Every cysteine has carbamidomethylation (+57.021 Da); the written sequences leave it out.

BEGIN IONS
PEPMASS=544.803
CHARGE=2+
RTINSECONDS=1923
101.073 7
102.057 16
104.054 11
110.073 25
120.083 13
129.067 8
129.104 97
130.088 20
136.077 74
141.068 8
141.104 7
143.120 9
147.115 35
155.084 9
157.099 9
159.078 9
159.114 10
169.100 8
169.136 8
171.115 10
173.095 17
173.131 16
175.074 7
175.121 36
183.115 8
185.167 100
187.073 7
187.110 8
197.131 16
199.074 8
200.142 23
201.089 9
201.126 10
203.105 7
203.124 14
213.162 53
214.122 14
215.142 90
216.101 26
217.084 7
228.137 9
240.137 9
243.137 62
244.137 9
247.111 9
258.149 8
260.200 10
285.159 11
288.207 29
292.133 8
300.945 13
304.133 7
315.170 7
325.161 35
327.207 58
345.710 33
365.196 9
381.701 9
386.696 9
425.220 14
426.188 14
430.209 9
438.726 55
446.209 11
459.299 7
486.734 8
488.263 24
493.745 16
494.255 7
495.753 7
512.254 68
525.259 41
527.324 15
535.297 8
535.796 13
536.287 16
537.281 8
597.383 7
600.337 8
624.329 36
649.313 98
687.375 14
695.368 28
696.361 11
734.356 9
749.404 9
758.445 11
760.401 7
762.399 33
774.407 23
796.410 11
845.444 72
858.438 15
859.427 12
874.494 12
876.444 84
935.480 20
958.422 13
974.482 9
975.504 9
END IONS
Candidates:
  LVNLHSSYR, probability 99%
Mods: none
Elemental formula: C48H77N15O14
Calculated monoisotopic mass: 1087.5774 Da
Matched intensity: 39%
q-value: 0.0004
Measured neutral mass: 1087.591 Da
Order taken from the database: S7-Y8
Fragment ions: 110.073 imm. H; 136.077 imm. Y; 175.121 y1; 185.167 a2; 213.162 b2; 325.161 y5++; 327.207 b3; 365.196 int NLH; 381.701 y6++; 425.220 y3; 430.209 y7-NH3++; 438.726 y7++; 488.263 y8++; 512.254 y4; 535.796 prec-H2O++; 536.287 prec-NH3++; 649.313 y5; 762.399 y6; 858.438 y7-H2O; 876.444 y7

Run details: Conditions of this sample: material: bacterial cells; medium: meat simulation medium; time: exponential growth phase. Cleavage enzyme: trypsin. Measured on Q Exactive HF-X (HCD).